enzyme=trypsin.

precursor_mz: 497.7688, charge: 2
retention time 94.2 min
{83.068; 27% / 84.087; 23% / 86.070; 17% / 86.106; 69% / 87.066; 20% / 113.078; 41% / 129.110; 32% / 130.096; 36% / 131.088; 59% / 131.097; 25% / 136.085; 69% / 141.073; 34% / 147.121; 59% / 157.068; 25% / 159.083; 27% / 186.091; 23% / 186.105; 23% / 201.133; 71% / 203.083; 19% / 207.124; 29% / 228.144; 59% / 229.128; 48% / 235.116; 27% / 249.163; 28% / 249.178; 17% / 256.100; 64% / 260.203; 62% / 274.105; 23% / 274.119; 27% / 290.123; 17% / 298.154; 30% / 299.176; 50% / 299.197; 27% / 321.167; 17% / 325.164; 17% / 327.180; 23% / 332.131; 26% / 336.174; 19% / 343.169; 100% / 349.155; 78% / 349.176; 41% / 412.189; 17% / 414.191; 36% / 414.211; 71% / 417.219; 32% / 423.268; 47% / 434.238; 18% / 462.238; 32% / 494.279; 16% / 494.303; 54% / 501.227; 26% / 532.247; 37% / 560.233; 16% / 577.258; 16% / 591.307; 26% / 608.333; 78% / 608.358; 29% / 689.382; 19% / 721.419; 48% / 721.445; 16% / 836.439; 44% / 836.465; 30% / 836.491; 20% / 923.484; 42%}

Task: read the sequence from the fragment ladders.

The precursor sits at m/z 497.7688 with charge 2+, so the neutral mass is 993.523 Da.

From a start of water plus a proton (19.018), the y ions read from the C-terminal end:
y 423.268: +404.250 = an unresolved gap
y 494.303: +71.035 = A
y 608.333: +114.030 = N
y 721.419: +113.086 = L/I
y 836.439: +115.020 = D
y 923.484: +87.045 = S
The last y ion falls 71.05 short of MH+, which corresponds to A

In the b series, reading runs from the N-terminus and begins at a proton (1.007):
b 274.105: +273.098 = possibly C(+57.02) + L/I, or S + W (order not shown)
b 501.227: +227.122 = possibly A + R, or L/I + N, or Q + V (order not shown)

These singly charged ions give only part of the sequence: ASDLNA<404.250>. Read L as L or I.

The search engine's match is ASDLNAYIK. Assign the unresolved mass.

YIK accounts for the 404.250 gap (calc. 404.242).
Its calculated mass is 993.513 Da, and the precursor gives 993.523.

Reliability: 99%
Assigned peaks:
b3 274.105
y3 423.268
y8²⁺ 462.238
y4 494.303
b5 501.227
y5-NH3 591.307
y5 608.333
y6 721.419
y7 836.439
y8 923.484